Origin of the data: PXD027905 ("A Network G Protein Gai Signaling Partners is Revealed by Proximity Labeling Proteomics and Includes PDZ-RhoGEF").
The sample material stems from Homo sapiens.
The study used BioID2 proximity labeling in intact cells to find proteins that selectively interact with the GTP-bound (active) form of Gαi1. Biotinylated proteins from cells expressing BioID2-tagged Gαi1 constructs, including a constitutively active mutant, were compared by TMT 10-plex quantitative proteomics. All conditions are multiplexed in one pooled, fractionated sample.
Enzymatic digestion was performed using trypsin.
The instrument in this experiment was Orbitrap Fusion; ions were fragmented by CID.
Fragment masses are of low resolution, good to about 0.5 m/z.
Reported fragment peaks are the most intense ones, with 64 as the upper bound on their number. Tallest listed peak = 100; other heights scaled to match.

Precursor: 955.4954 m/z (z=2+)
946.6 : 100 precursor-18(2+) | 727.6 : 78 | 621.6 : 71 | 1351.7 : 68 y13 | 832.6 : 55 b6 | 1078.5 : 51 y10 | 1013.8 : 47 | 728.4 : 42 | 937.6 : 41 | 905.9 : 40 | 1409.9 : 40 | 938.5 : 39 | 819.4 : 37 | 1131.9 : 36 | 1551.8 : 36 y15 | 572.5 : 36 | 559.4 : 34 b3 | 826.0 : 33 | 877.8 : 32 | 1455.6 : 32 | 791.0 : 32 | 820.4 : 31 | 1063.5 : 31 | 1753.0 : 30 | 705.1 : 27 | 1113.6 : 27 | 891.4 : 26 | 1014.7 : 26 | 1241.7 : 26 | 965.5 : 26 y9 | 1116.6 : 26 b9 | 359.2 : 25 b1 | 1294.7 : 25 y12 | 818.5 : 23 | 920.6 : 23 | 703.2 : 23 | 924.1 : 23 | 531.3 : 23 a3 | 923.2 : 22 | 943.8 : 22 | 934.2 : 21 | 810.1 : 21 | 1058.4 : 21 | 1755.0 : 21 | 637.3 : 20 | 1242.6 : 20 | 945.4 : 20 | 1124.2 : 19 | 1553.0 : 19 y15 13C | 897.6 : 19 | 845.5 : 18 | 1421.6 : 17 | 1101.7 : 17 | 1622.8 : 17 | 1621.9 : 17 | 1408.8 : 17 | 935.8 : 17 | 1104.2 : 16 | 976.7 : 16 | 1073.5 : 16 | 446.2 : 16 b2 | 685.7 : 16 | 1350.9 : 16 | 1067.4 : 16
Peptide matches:
1. [+229.1629]-ESIGSELGNSFASNIR	99%
Elemental formula: C78[13C]4H133N22[15N]O29
Calculated monoisotopic mass: 1908.9744 Da
Error: +1.0 ppm
Explained intensity: 26%
Bonds covered: 7 of 15
Protein match: Zinc finger MYM-type protein 4 (ZMYM4, Q5VZL5)
Residues: 233-248